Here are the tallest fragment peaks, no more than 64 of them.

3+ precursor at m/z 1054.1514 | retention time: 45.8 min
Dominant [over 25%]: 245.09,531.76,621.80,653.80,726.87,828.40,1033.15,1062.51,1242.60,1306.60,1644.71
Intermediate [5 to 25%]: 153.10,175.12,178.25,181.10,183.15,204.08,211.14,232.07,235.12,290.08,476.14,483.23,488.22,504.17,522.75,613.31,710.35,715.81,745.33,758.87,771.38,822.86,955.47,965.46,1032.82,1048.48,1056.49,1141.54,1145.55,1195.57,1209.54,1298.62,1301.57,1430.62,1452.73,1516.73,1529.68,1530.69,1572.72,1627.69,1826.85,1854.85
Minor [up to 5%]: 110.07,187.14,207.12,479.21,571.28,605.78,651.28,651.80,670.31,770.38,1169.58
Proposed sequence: AC(cam)DEIRPIWC(cam)EVDPLPM(ox)PHGSAYFQR [99%]
Mods: carbamidomethylation on C2, carbamidomethylation on C10 and oxidation on M17 | Calculated monoisotopic mass: 3159.4365 Da | Error: -1.3 ppm | Intensity explained: 87% | Cleavages seen: 18 of 25 | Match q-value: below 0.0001 | Species: Prevotella intermedia | Precursor neutral mass: 3159.432 Da | Residues whose order the peaks leave open: A1-C2, D3-E4, I5-R6, P7-I8, S21-A22, Y23-Q25
Fragment annotation: b13 at 1644.71, y9 at 1062.51, y11 2+ at 653.80, y11-CH4SO at 1242.60, y7 at 828.40, y11-CH4SO 2+ at 621.80, y11 at 1306.60, y9 2+ at 531.76, internal-PM(ox) at 245.09, y13-CH4SO 2+ at 726.87, y13 2+ at 758.87, y8 2+ at 483.23, b15 at 1854.85, b8 at 955.47, a15 at 1826.85, b9 at 1141.54, b6 at 745.33, b11 at 1430.62, y8 at 965.46, y9-H2O 2+ at 522.75, internal-C(cam)EVD at 504.17, y6 at 771.38, y10-CH4SO at 1145.55, y13-CH4SO at 1452.73, internal-PI-CO at 183.15, b12 M+1 at 1530.69, y13 at 1516.73, b11 2+ at 715.81, internal-PI at 211.14, y1 at 175.12, precursor-NH3 3+ at 1048.48, b2 at 232.07, b12 at 1529.68, y10 at 1209.54, b10 at 1301.57, internal-PH at 235.12, y4 at 613.31, y12 2+ at 710.35, internal-C(cam)E at 290.08, b4 at 476.14, b13 2+ at 822.86, precursor-CH4SO 3+ at 1032.82, a2 at 204.08, b13-NH3 at 1627.69, internal-PH-CO at 207.12, b10 2+ at 651.28, b9 2+ at 571.28, internal-PM(ox)PH at 479.21, immonium H at 110.07

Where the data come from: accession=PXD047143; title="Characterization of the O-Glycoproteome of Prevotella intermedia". Species of origin: Prevotella intermedia ATCC 25611 = DSM 20706. Recorded for this sample: strain: ATCC 25611. The proteins underwent trypsin digestion. The experiment used Orbitrap Fusion Lumos as its mass spectrometer.